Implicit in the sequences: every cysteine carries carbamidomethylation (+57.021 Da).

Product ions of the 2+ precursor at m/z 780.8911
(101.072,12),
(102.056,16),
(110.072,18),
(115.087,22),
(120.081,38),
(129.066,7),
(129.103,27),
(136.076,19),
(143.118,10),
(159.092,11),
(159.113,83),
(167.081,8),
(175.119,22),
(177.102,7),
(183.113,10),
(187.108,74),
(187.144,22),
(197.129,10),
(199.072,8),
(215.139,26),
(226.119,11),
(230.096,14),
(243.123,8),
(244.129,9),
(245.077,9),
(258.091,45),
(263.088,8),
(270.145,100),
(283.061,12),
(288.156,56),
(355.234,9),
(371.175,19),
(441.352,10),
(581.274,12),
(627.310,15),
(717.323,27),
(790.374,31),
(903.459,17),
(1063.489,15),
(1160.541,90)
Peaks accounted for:
m/z 136.076: immonium Y
m/z 159.113: a2
m/z 175.119: y1
m/z 187.108: b2
m/z 187.144: int(TL-CO)
m/z 197.129: int(TL-H2O)
m/z 215.139: int(TL)
m/z 230.096: int(PC-CO)
m/z 258.091: int(PC)
m/z 270.145: b3-H2O
m/z 288.156: b3
m/z 371.175: int(LPC)
m/z 627.310: y5
m/z 790.374: y6
m/z 903.459: y7
m/z 1063.489: y8
m/z 1160.541: y9
Candidate: SVTLPCIYSTTYR
Conf.: 99%
Close rivals: none
Modified residues: only the fixed ones
Formula: C69H109N17O22S
Precursor mass error: +1.5 ppm
Share of listed intensity explained: 68%
Precursor neutral mass: 1559.768 Da
Order not shown by the fragments: S1-V2, S9-Y12

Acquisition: Taxonomy: Rattus norvegicus. Conditions of this sample: method: nanoLC-MS/MS, data-dependent acquisition, label-free. The protease used was trypsin.